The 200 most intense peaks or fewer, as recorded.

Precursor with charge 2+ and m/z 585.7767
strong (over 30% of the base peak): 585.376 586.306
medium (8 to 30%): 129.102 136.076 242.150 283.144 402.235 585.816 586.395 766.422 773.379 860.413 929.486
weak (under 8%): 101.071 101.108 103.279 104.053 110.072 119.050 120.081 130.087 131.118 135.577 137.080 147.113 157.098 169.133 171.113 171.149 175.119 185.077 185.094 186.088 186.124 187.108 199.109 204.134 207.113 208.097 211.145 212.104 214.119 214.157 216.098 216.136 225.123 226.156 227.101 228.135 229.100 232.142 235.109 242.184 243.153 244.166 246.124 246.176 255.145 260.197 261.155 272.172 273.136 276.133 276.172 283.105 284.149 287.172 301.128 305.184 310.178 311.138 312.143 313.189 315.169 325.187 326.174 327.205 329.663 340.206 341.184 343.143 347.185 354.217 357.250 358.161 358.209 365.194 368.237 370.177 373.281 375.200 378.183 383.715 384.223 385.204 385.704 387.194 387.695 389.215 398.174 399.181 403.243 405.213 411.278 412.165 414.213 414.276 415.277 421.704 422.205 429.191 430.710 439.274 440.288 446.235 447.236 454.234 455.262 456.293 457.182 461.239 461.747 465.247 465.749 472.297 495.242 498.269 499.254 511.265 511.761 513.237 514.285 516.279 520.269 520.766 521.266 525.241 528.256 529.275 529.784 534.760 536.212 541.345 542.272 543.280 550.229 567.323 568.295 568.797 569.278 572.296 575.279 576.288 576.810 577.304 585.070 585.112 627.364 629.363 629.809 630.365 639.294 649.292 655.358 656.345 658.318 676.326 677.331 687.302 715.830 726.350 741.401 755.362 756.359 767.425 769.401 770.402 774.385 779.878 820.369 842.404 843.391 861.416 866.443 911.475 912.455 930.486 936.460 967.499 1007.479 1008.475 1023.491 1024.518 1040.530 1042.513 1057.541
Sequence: YFSPTEANGGK - 0.99
Mods: none
Molecular formula: C52H75N13O18
Calculated mass: 1169.5353 Da
Precursor error: +3.0 ppm
Cleavages seen: 10 of 10
Organism: Cellulophaga lytica
Residues the ladder does not order: none
Assignments:
y9: 860.413
a2: 283.144
immonium Y: 136.076
y8: 773.379
y1-H2O: 129.102
y8(2+): 387.194
immonium F: 120.081
b2: 311.138
y1: 147.113
y9-H2O(2+): 421.704
y2: 204.134
y9+i: 861.416
y7: 676.326
y8+i: 774.385
y6: 575.279
y5: 446.235
y10: 1007.479
b3: 398.174
y9(2+): 430.710
y1-NH3: 130.087
a2+i: 284.149
y9-NH3: 843.391
y9-H2O(2+)+i: 422.205
y9-H2O: 842.404
y4: 375.200
y2-H2O: 186.124
y10+i: 1008.475
y10-H2O(2+): 495.242
y8(2+)+i: 387.695
y8-NH3: 756.359
y6+i: 576.288
y7-H2O: 658.318
y8-H2O: 755.362
y8-H2O(2+): 378.183
immonium Y+i: 137.080
y7-H2O(2+): 329.663
y3: 261.155
y2-NH3: 187.108
y5+i: 447.236
y7+i: 677.331
immonium K: 101.108
b3+i: 399.181
b2+i: 312.143
a3: 370.177
Likely also present: IQYHINPTGK [z=2] - b2 242.150, y3 305.184, y4 402.235, b3 405.213, y5 516.279, b4 542.272, y6 629.363, b5 655.358, y7 766.422, b6 769.401, y8 929.486, b8 967.499, b9 1024.518, y9 1057.541

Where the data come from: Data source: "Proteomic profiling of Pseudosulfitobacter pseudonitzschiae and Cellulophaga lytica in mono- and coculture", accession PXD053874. The study covers Cellulophaga lytica and Pseudosulfitobacter pseudonitzschiae. Recorded for this sample: material: cells from agar colonies; medium: RMAR agar (1.2% agar). The sample was digested using trypsin. The instrument in this experiment was Orbitrap Exploris 480; ions were fragmented by HCD.